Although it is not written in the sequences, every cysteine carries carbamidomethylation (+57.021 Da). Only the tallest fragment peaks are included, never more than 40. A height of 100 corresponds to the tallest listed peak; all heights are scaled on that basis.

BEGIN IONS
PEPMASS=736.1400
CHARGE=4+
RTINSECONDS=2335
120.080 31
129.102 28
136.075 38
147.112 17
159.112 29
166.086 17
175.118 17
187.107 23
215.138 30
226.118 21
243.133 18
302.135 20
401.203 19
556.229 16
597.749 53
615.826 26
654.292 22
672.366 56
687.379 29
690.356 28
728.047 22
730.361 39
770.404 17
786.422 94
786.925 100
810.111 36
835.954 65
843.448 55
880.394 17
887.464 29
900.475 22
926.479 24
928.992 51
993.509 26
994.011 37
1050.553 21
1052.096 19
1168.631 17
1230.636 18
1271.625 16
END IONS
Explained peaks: 147.112 y1 +K, 1230.636 y12, 615.826 y12(2+), 672.366 y13(2+) +I, 786.422 y15(2+) +VE, 835.954 y16(2+) +V, 900.475 y17(2+) +E, 928.992 y18(2+) +G, 993.509 y19(2+) +E, 730.361 b6, 843.448 b7 +I, 1271.625 b11, 129.102 y1-H2O, 786.925 y15(2+) isotope, 994.011 y19(2+) isotope
Candidate sequences:
1. IKEETEIIEGEVVEIQIDRPATGTGSK, high, 90%
PTMs: none; Elemental formula: C126H213N33O47; Calculated mass: 2940.5292 Da; Mass error: +0.6 ppm; Bond coverage: 10 of 26; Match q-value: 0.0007; Protein: RuvB-like 2 (RUVBL2, Q9Y230); Location: 131-157; Observed mass: 2940.531 Da

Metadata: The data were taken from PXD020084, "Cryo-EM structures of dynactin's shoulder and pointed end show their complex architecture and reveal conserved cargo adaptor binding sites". Taxonomy: Homo sapiens. Purified dynactin crosslinked with BS3, acetone precipitated, reduced, alkylated, Lys-C/trypsin digested; crosslinks enriched by SCX or peptide SEC fractionation; nanoLC on 50 cm EASY-Spray column, Orbitrap Fusion Lumos data-dependent acquisition. Proteins were digested with trypsin. Recorded on Orbitrap Fusion Lumos.